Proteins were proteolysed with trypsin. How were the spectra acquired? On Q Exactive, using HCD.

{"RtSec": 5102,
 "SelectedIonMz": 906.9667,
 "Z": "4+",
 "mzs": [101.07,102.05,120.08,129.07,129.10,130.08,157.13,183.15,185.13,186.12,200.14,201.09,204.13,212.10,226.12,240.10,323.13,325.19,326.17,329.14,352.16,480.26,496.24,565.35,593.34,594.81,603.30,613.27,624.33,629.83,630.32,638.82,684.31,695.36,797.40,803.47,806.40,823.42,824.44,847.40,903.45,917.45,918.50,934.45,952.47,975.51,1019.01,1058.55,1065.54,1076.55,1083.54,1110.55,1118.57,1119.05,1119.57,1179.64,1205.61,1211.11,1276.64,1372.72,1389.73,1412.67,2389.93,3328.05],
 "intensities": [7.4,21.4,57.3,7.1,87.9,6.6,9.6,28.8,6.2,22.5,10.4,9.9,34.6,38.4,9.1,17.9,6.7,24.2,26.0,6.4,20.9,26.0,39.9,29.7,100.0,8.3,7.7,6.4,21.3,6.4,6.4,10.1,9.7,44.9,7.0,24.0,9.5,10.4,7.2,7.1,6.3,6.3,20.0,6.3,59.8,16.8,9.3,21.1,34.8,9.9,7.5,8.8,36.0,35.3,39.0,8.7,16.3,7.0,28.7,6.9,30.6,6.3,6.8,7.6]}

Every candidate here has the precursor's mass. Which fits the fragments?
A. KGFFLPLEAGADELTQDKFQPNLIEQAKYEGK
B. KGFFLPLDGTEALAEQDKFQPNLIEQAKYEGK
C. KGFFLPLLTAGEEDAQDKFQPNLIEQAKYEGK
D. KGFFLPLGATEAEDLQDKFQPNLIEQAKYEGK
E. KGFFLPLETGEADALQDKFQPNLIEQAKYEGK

Candidate B, KGFFLPLDGTEALAEQDKFQPNLIEQAKYEGK. The number of matched b and y ions is 13 for A, 17 for B, 13 for C, 13 for D and 13 for E.

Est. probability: 0.99
Fragment matches: immonium Q at 101.07, immonium E at 102.05, immonium F at 120.08, y1-18 at 129.10, y1-17 at 130.08, int AL-28 at 157.13, int AL at 185.13, b2 at 186.12, int AK at 200.14, int EA at 201.09, y2 at 204.13, int PN at 212.10, int QP at 226.12, int PNL at 325.19, int PLD at 326.17, int AEQ at 329.14, int GFF at 352.16, b4 at 480.26, y4 at 496.24, a5 at 565.35, b5 at 593.34, int PLDGTE at 613.27, y5 at 624.33, b12-18^2 at 629.83, b12-17^2 at 630.32, b12^2 at 638.82, y6 at 695.36, b7 at 803.47, y7-17 at 806.40, y7 at 823.42, b8 at 918.50, y8-18 at 934.45, y8 at 952.47, b9 at 975.51, b10-18 at 1058.55, y9 at 1065.54, b10 at 1076.55, b20^2 at 1118.57, b11 at 1205.61, b12 at 1276.64, b13-17 at 1372.72, b13 at 1389.73